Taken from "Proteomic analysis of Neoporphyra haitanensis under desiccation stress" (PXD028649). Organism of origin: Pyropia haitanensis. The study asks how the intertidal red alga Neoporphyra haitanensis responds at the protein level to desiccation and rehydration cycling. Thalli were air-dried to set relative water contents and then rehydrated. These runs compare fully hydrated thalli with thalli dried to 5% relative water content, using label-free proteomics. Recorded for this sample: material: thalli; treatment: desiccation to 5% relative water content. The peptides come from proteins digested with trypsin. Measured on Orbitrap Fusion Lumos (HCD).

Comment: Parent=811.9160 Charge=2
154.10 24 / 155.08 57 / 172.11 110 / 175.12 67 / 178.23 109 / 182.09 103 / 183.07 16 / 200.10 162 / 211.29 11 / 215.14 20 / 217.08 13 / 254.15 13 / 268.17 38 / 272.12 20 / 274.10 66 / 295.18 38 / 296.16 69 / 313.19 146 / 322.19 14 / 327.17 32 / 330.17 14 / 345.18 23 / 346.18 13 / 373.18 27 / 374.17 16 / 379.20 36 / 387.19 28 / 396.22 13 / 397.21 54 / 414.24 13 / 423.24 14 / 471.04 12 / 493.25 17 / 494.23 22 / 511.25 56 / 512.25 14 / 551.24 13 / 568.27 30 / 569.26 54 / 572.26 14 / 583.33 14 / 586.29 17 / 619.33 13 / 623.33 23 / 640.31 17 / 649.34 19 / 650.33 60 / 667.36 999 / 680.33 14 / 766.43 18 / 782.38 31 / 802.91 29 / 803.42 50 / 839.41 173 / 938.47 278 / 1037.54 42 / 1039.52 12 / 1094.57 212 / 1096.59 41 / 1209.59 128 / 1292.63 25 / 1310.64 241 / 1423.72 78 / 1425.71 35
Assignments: 175.12 y1+ +R, 322.19 y2+ +F, 423.24 y3+ +T, 667.36 y5+ +PF, 782.38 y6+ +D, 839.41 y7+ +G, 938.47 y8+ +V, 1037.54 y9+ +V, 1094.57 y10+ +G, 1209.59 y11+ +D, 1310.64 y12+ +T, 1423.72 y13+ +I, 200.10 b2+ +QA, 313.19 b3+ +I, 414.24 b4+ +T, 586.29 b6+ +DG, 649.34 y5-H2O+, 650.33 y5-NH3+, 1292.63 y12-H2O+, 182.09 b2-H2O+, 183.07 b2-NH3+, 295.18 b3-H2O+, 296.16 b3-NH3+, 396.22 b4-H2O+, 397.21 b4-NH3+, 511.25 b5-H2O+, 568.27 b6-H2O+, 569.26 b6-NH3+, 172.11 a2+, 802.91 prec-H2O++, 215.14 internal-IT, 217.08 internal-TD, 272.12 internal-DGV, 274.10 internal-TDG, 330.17 internal-ITD, 346.18 internal-PFT, 387.19 internal-ITDG
Candidate peptides:
1) QAITDGVVGDPFTFR, high, 99%
PTMs: none
Chemical formula: C73H111N19O23
Precursor mass error: +4.6 ppm
Bond coverage: 12 of 14
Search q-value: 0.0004
Source protein: Uncharacterized protein (I4F81_006538, A0ACC3C123)
Protein positions: 160-174
Observed mass: 1621.817 Da